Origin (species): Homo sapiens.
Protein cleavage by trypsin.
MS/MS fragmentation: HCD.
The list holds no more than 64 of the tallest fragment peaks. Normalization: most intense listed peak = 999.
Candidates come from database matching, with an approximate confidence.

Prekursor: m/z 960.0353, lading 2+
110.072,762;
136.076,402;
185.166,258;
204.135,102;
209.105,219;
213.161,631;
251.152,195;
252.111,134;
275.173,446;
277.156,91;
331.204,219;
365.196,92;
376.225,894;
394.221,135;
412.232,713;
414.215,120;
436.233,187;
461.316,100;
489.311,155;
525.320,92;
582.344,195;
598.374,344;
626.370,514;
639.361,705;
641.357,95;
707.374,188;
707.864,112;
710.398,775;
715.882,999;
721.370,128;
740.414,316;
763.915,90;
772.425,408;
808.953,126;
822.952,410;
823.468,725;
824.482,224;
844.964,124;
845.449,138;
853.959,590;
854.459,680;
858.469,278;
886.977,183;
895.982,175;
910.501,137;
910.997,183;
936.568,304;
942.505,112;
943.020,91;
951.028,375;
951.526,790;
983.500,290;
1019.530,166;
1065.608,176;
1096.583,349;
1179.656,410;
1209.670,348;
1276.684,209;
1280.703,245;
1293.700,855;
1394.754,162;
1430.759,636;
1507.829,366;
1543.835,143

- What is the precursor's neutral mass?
  1918.056 Da, obtained as 2 × (m/z − 1.00728).

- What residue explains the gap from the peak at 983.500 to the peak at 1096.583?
  Gap 113.083: leucine or isoleucine (L/I), residue mass 113.084.

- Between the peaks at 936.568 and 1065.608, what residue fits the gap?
  It works out to 129.040, which fits glutamine (Q) with deamidation (residue mass 129.043).

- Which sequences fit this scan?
  VLYLHNNQ(deam)LLAGGLHAGK
Match confidence: 99%

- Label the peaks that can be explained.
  {"715.882": "y_14++", "376.225": "b_3+", "1293.700": "y_13+", "951.526": "parent-NH3++", "710.398": "y_8+", "110.072": "Imm-H", "412.232": "y_4+", "639.361": "y_7+", "854.459": "b_7+", "1430.759": "y_14+", "213.161": "b_2+", "853.959": "y_16++", "626.370": "b_5+", "275.173": "y_3+", "822.952": "b_15++", "1179.656": "y_12+", "772.425": "y_15++", "136.076": "Imm-Y", "951.028": "parent-H2O++", "1507.829": "b_14+", "1096.583": "b_9+", "1209.670": "b_10+", "598.374": "a_5+", "740.414": "b_6+", "936.568": "y_10+", "983.500": "b_8+", "858.469": "b_16++", "185.166": "a_2+", "1280.703": "b_11+", "209.105": "internal-HA", "1276.684": "y_13-NH3+", "251.152": "internal-LH", "582.344": "y_6+", "707.374": "y_14-NH3++", "910.997": "y_17++ M+1", "886.977": "b_17++", "1065.608": "y_11+", "1394.754": "b_13+", "489.311": "b_4+", "1543.835": "y_15+", "845.449": "y_16-NH3++", "910.501": "y_17++", "394.221": "y_4-H2O+", "252.111": "internal-HN", "414.215": "internal-YLH", "204.135": "y_2+", "461.316": "a_4+", "525.320": "y_5+", "365.196": "internal-LHN", "277.156": "internal-LY", "763.915": "y_15-NH3++"}

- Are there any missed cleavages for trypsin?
  No.